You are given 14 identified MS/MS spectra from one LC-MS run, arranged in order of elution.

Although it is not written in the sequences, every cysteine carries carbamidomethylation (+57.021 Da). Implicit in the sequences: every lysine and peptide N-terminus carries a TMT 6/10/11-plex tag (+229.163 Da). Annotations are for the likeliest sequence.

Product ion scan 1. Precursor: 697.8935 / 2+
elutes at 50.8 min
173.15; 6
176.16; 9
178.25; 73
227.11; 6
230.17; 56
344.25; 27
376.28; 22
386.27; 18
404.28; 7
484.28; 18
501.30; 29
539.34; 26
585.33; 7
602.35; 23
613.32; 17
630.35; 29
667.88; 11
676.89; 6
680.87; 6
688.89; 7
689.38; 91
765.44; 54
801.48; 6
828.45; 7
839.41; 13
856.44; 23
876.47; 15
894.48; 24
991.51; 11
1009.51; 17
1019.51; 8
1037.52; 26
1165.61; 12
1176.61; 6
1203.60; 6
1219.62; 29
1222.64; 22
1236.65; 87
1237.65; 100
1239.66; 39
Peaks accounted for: [(689.38, "precursor-NH3 2+"), (230.17, "cleaved tag"), (765.44, "y_4"), (501.30, "b_2"), (630.35, "b_3"), (539.34, "y_2"), (894.48, "y_5"), (602.35, "a_3"), (856.44, "b_5"), (376.28, "y_1"), (386.27, "b_1"), (484.28, "b_2-NH3"), (613.32, "b_3-NH3"), (1009.51, "y_6"), (876.47, "y_5-H2O"), (839.41, "b_5-NH3"), (991.51, "y_6-H2O"), (1019.51, "b_6"), (828.45, "a_5"), (688.89, "precursor-H2O 2+"), (227.11, "EP internal")]
Ranked matches:
#1 RDEPEYK (confidence 99%)
Bonds covered: 5 of 6
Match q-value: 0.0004
Neutral mass: 1393.772 Da
Order not fixed by the main ion series: P4-E5

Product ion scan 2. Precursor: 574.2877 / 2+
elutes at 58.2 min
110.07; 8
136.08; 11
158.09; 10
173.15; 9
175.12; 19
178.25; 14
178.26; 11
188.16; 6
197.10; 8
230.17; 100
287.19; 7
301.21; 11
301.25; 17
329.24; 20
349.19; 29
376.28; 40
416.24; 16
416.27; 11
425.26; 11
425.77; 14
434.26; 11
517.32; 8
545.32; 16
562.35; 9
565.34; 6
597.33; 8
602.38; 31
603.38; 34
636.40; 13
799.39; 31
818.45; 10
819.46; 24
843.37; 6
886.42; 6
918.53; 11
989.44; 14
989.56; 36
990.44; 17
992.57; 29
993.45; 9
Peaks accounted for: [(230.17, "cleaved tag"), (799.39, "b_5"), (349.19, "y_3"), (175.12, "y_1"), (136.08, "Imm-Y"), (434.26, "b_2"), (158.09, "y_1-NH3"), (597.33, "b_3"), (287.19, "b_1"), (843.37, "y_7-H2O"), (886.42, "b_6")]
Ranked matches:
#1 GFYSDSSR (confidence 99%)
Bonds covered: 6 of 7
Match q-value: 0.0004
Neutral mass: 1146.561 Da
Order not fixed by the main ion series: S4-D5

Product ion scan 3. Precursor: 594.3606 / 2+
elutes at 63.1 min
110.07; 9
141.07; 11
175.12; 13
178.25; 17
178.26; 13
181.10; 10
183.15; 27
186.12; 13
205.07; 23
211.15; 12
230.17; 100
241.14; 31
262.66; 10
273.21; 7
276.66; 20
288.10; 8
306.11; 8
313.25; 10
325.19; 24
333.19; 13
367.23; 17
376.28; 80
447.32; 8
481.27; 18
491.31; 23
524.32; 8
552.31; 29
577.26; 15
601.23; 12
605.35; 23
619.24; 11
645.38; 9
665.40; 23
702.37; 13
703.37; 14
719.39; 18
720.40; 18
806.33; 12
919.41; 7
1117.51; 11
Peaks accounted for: [(230.17, "cleaved tag"), (376.28, "y_1"), (491.31, "y_2"), (645.38, "y_4"), (273.21, "a_1")]
Ranked matches:
#1 AIEPGDK (confidence 95%)
Bonds covered: 3 of 6
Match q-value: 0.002
Neutral mass: 1186.707 Da
Order not fixed by the main ion series: A1-E3, P4-G5

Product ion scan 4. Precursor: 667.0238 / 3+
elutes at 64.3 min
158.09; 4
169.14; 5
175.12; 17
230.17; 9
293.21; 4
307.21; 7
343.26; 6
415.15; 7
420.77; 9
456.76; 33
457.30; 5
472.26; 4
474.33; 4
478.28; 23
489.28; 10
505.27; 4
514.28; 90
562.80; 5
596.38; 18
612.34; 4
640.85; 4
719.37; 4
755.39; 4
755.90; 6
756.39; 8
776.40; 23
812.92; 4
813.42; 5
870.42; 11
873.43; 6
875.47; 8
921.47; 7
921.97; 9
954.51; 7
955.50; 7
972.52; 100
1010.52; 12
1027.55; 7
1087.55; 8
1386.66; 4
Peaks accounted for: [(972.52, "y_9"), (514.28, "b_7 2+"), (456.76, "b_6 2+"), (776.40, "y_7"), (596.38, "b_3-NH3"), (175.12, "y_1"), (1010.52, "b_7-NH3"), (489.28, "y_4"), (230.17, "cleaved tag"), (756.39, "b_12 2+ isotope"), (875.47, "y_8"), (1087.55, "y_10"), (955.50, "y_9-NH3"), (415.15, "PSDD internal"), (1027.55, "b_7"), (954.51, "y_9-H2O"), (307.21, "b_3 2+"), (343.26, "b_1"), (755.90, "b_12 2+"), (562.80, "b_8 2+"), (813.42, "b_13 2+ isotope"), (457.30, "b_2"), (640.85, "b_10 2+"), (505.27, "b_7-H2O 2+"), (812.92, "b_13 2+"), (1386.66, "y_13"), (158.09, "y_1-NH3"), (719.37, "y_6"), (472.26, "y_4-NH3"), (612.34, "b_9 2+")]
Ranked matches:
#1 INRPSDDPVGTENSLR (confidence 99%)
Bonds covered: 11 of 15
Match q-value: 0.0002
Neutral mass: 1998.050 Da
Order not fixed by the main ion series: P4-D6, T11-E12, S14-L15

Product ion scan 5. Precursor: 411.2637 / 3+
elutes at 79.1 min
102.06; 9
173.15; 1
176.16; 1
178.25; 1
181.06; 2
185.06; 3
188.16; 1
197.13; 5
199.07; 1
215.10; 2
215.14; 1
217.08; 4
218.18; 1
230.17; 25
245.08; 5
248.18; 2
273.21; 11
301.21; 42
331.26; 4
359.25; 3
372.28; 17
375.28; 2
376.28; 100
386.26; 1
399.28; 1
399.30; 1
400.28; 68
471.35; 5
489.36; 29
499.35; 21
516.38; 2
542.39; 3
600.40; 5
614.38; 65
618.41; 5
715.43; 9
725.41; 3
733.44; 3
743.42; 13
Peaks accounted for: [(376.28, "y_1"), (400.28, "b_2"), (614.38, "b_4"), (301.21, "b_1"), (489.36, "y_2"), (230.17, "cleaved tag"), (499.35, "b_3"), (372.28, "a_2"), (743.42, "b_5"), (273.21, "a_1"), (102.06, "Imm-E"), (715.43, "y_4-H2O"), (618.41, "y_3"), (600.40, "y_3-H2O"), (471.35, "a_3"), (245.08, "DE internal"), (217.08, "DE-CO internal"), (725.41, "b_5-H2O"), (733.44, "y_4"), (359.25, "y_1-NH3"), (215.10, "VD internal")]
Ranked matches:
#1 AVVDELK (confidence 99%)
Bonds covered: 6 of 6
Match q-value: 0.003
Neutral mass: 1230.769 Da
Order not fixed by the main ion series: none

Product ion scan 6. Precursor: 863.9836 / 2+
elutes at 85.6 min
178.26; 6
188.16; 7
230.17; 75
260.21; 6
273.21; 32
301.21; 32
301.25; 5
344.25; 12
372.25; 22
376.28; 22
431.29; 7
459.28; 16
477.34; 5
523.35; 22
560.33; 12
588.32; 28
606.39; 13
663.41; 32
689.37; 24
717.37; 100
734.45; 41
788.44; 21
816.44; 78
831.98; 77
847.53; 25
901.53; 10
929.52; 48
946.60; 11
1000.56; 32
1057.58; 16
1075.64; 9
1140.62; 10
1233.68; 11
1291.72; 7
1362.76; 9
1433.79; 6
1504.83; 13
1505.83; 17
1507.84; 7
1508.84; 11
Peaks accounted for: [(717.37, "b_5"), (816.44, "b_6"), (831.98, "precursor-CH4SO 2+"), (230.17, "cleaved tag"), (929.52, "b_7"), (734.45, "y_5-CH4SO"), (301.21, "b_1"), (273.21, "a_1"), (663.41, "y_4-CH4SO"), (1000.56, "b_8"), (588.32, "b_4"), (847.53, "y_6-CH4SO"), (689.37, "a_5"), (376.28, "y_1"), (523.35, "y_2"), (372.25, "b_2"), (788.44, "a_6"), (459.28, "b_3"), (1057.58, "b_9"), (606.39, "y_3-CH4SO"), (344.25, "a_2"), (560.33, "a_4"), (946.60, "y_7-CH4SO"), (901.53, "a_7"), (1140.62, "b_10-CH4SO"), (1075.64, "y_8-CH4SO"), (1362.76, "y_11-CH4SO"), (1291.72, "y_10-CH4SO"), (431.29, "a_3")]
Ranked matches:
#1 AASEEVIAGM(ox)FK (confidence 99%)
Bonds covered: 11 of 11
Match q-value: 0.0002
Neutral mass: 1725.953 Da
Order not fixed by the main ion series: none

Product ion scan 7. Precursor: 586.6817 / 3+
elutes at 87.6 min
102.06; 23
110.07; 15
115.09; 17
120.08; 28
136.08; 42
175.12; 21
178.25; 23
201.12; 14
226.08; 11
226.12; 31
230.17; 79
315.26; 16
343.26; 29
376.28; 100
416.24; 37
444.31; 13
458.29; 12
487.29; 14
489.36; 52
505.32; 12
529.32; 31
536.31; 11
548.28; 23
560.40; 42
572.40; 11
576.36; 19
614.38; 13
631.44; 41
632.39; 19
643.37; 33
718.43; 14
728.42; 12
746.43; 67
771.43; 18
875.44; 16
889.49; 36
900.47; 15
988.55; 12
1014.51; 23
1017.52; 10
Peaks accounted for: [(376.28, "y_1"), (230.17, "cleaved tag"), (489.36, "y_2"), (560.40, "y_3"), (631.44, "y_4"), (416.24, "b_2"), (643.37, "b_4"), (529.32, "b_3"), (1014.51, "b_7"), (102.06, "Imm-E"), (771.43, "b_5"), (900.47, "b_6")]
Ranked matches:
#1 ADLNQENLAALK (confidence 99%)
Bonds covered: 10 of 11
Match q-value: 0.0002
Neutral mass: 1757.023 Da
Order not fixed by the main ion series: A1-D2

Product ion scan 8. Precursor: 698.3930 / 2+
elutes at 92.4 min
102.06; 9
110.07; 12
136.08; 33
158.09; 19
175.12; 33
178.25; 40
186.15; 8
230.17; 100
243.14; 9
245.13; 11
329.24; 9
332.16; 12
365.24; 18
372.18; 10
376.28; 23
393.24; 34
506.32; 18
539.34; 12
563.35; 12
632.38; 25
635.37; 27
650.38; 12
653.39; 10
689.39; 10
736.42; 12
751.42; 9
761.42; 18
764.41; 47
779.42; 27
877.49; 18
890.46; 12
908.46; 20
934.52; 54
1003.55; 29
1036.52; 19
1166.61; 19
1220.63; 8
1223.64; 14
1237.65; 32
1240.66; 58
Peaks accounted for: [(230.17, "cleaved tag"), (934.52, "b_6"), (764.41, "b_4"), (393.24, "b_1"), (175.12, "y_1"), (136.08, "Imm-Y"), (1003.55, "y_9"), (635.37, "b_3"), (632.38, "y_6"), (158.09, "y_1-NH3"), (761.42, "y_7"), (365.24, "a_1"), (506.32, "b_2"), (877.49, "b_5"), (736.42, "a_4"), (332.16, "y_3-NH3"), (890.46, "y_8"), (245.13, "y_2-NH3"), (689.39, "precursor-H2O 2+"), (372.18, "LEE internal"), (102.06, "Imm-E"), (243.14, "LE internal")]
Ranked matches:
#1 YLEELGLSSR (confidence 99%)
Bonds covered: 7 of 9
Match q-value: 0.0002
Neutral mass: 1394.771 Da
Order not fixed by the main ion series: L7-S9

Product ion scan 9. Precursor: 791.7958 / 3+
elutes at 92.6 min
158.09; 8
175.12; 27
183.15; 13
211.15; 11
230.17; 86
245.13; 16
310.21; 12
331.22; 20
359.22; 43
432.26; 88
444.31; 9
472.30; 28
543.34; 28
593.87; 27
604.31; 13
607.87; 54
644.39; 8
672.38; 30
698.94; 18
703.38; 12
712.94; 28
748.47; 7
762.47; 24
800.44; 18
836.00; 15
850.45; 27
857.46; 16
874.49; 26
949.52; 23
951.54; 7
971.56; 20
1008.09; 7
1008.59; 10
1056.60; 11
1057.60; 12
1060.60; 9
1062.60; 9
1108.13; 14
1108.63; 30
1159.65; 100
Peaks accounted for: [(1159.65, "y_11"), (432.26, "y_4"), (230.17, "cleaved tag"), (607.87, "b_7 2+"), (359.22, "b_1"), (672.38, "b_4"), (472.30, "b_2"), (543.34, "b_3"), (712.94, "b_9 2+"), (175.12, "y_1"), (850.45, "y_8"), (762.47, "b_10 2+"), (949.52, "y_9"), (971.56, "b_14 2+"), (331.22, "a_1"), (800.44, "b_5"), (857.46, "b_6"), (245.13, "y_2-NH3"), (836.00, "b_11 2+"), (183.15, "PI-CO internal"), (604.31, "y_6"), (703.38, "y_7"), (310.21, "PIV internal"), (211.15, "PI internal"), (1008.59, "y_17 2+ isotope"), (444.31, "a_2"), (1062.60, "y_10"), (158.09, "y_1-NH3"), (644.39, "a_4"), (1008.09, "y_17 2+"), (951.54, "y_16 2+")]
Ranked matches:
#1 ELAEQGKPIVFVGDAVSR (confidence 99%)
Bonds covered: 14 of 17
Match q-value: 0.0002
Neutral mass: 2372.366 Da
Order not fixed by the main ion series: G13-D14, A15-S17

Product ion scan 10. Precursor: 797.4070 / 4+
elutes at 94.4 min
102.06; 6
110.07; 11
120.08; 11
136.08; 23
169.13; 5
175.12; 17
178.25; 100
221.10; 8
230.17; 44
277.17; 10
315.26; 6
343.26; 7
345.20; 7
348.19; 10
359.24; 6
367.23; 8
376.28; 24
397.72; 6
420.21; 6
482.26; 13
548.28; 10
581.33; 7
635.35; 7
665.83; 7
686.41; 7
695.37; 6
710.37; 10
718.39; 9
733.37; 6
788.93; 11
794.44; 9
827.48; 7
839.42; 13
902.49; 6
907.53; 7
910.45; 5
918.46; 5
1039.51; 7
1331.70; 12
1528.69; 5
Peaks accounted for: [(230.17, "cleaved tag"), (175.12, "y_1"), (839.42, "b_5"), (482.26, "b_2"), (1331.70, "y_12-CH4SO"), (120.08, "Imm-F"), (110.07, "Imm-H"), (710.37, "b_4"), (718.39, "y_6-CH4SO"), (367.23, "b_1"), (581.33, "b_3"), (635.35, "y_5"), (102.06, "Imm-E"), (359.24, "y_3"), (420.21, "b_5 2+"), (910.45, "b_6")]
Ranked matches:
#1 HDVEEAQTLAM(ox)AHIVTAENVM(ox)FEALR (confidence 90%)
Bonds covered: 9 of 25
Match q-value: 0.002
Neutral mass: 3185.599 Da
Order not fixed by the main ion series: Q7-M21, F22-E23, A24-L25

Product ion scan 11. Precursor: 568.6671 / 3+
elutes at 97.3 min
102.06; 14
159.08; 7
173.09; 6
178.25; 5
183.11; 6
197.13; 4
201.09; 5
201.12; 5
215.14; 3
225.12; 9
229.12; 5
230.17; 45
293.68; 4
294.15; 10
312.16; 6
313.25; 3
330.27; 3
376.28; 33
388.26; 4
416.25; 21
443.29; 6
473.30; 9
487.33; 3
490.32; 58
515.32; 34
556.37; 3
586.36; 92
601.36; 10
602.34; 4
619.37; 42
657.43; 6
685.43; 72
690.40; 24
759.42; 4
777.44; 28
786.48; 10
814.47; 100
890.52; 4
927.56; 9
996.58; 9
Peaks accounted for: [(814.47, "b_5"), (586.36, "b_3"), (685.43, "b_4"), (490.32, "y_2"), (230.17, "cleaved tag"), (619.37, "y_3"), (515.32, "b_2"), (376.28, "y_1"), (777.44, "y_5"), (690.40, "y_4"), (416.25, "b_1"), (102.06, "Imm-E"), (601.36, "y_3-H2O"), (786.48, "a_5"), (473.30, "y_2-NH3"), (996.58, "b_7-H2O"), (927.56, "b_6"), (159.08, "SA internal"), (657.43, "a_4"), (183.11, "LS-H2O internal"), (173.09, "AE-CO internal"), (229.12, "VE internal"), (201.09, "AE internal"), (201.12, "LS internal"), (388.26, "a_1"), (602.34, "y_3-NH3"), (890.52, "y_6"), (759.42, "y_5-H2O"), (487.33, "a_2")]
Ranked matches:
#1 WVAVELSAENK (confidence 99%)
Bonds covered: 10 of 10
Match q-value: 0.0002
Neutral mass: 1702.979 Da
Order not fixed by the main ion series: none

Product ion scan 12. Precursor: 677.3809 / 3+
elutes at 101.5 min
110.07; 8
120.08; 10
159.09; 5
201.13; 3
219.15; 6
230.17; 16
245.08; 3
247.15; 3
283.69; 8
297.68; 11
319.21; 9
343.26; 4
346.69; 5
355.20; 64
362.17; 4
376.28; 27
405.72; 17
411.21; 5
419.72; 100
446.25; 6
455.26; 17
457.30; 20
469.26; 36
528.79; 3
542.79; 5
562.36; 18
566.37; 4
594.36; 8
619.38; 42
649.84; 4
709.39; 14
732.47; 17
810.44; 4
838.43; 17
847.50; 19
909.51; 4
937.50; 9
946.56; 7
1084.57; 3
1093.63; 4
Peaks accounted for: [(419.72, "b_5 2+"), (355.20, "b_4 2+"), (619.38, "y_3"), (469.26, "b_6 2+"), (376.28, "y_1"), (457.30, "b_2"), (847.50, "y_5"), (562.36, "y_2"), (838.43, "b_5"), (732.47, "y_4"), (230.17, "cleaved tag"), (709.39, "b_4"), (297.68, "b_3 2+"), (120.08, "Imm-F"), (937.50, "b_6"), (594.36, "b_3"), (110.07, "Imm-H"), (946.56, "y_6"), (219.15, "VF-CO internal"), (346.69, "b_4-NH3 2+"), (542.79, "b_7 2+"), (159.09, "Imm-W"), (411.21, "b_5-NH3 2+"), (343.26, "b_1"), (566.37, "a_3"), (1093.63, "y_7"), (909.51, "a_6"), (810.44, "a_5"), (362.17, "FVD internal"), (649.84, "b_9 2+"), (245.08, "DE internal"), (247.15, "VF internal"), (1084.57, "b_7")]
Ranked matches:
#1 INHDEVFVDLGWK (confidence 99%)
Bonds covered: 12 of 12
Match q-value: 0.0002
Neutral mass: 2029.121 Da
Order not fixed by the main ion series: none

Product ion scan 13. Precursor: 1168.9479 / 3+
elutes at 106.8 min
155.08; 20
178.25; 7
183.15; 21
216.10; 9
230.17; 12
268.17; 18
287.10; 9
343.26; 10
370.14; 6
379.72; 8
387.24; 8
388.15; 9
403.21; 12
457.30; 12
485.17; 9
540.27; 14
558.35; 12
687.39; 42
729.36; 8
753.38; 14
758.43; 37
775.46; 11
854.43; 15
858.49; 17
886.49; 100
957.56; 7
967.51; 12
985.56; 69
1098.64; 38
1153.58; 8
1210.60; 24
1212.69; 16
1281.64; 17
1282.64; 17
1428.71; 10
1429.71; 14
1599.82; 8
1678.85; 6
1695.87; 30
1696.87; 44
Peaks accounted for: [(886.49, "b_6"), (985.56, "b_7"), (1696.87, "b_14"), (687.39, "b_4"), (1098.64, "b_8"), (758.43, "b_5"), (1695.87, "y_18"), (1210.60, "y_13"), (155.08, "PG internal"), (268.17, "IPG internal"), (1282.64, "y_14 isotope"), (1281.64, "y_14"), (858.49, "a_6"), (1212.69, "b_9"), (854.43, "y_9"), (1429.71, "y_15 isotope"), (753.38, "y_8"), (540.27, "y_5"), (558.35, "b_3"), (403.21, "y_4"), (457.30, "b_2"), (230.17, "cleaved tag"), (967.51, "y_10"), (1428.71, "y_15"), (343.26, "b_1"), (216.10, "NT internal"), (388.15, "NTDG internal"), (287.10, "DGN internal"), (1599.82, "b_13"), (1153.58, "y_12"), (957.56, "a_7")]
Ranked matches:
#1 INTEAQVLNTDGNPIPGLFAGGEITGGVHGGNR (confidence 99%)
Bonds covered: 21 of 32
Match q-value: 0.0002
Neutral mass: 3503.822 Da
Order not fixed by the main ion series: T10-N13, P16-L18, G22-E23, G26-V28, G30-R33

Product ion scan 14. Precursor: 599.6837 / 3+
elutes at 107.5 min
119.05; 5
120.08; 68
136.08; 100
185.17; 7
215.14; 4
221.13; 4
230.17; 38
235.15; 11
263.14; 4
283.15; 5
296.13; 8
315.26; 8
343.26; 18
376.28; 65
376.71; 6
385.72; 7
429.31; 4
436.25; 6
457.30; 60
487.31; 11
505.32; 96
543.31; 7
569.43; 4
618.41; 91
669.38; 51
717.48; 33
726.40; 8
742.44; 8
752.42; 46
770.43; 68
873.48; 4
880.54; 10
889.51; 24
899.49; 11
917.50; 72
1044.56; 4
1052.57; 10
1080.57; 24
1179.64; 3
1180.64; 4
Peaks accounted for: [(136.08, "Imm-Y"), (505.32, "y_2"), (618.41, "y_3"), (917.50, "b_6"), (770.43, "b_5"), (120.08, "Imm-F"), (376.28, "y_1"), (457.30, "b_2"), (669.38, "b_4"), (752.42, "b_5-H2O"), (230.17, "cleaved tag"), (717.48, "y_4"), (889.51, "a_6"), (1080.57, "b_7"), (343.26, "b_1"), (235.15, "YV-CO internal"), (487.31, "y_2-H2O"), (899.49, "b_6-H2O"), (880.54, "y_5"), (1052.57, "a_7"), (315.26, "a_1"), (742.44, "a_5"), (1180.64, "b_8 isotope"), (263.14, "YV internal"), (429.31, "a_2"), (1179.64, "b_8")]
Ranked matches:
#1 INPDTFYVLEK (confidence 99%)
Bonds covered: 9 of 10
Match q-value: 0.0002
Neutral mass: 1796.029 Da
Order not fixed by the main ion series: P3-D4

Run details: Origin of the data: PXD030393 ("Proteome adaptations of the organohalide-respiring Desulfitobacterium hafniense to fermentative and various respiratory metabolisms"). Sample species: Desulfitobacterium hafniense DCB-2. Cell pellets sonicated, SDS-solubilised, FASP digestion with Lys-C/trypsin, TMT10plex labelling, pooled, OFF-Gel fractionation into 12 fractions; nano RP C18 LC on Orbitrap Fusion Lumos, top-speed DDA with HCD. Proteins were digested with trypsin. Instrument and fragmentation method: Orbitrap Fusion Lumos, HCD.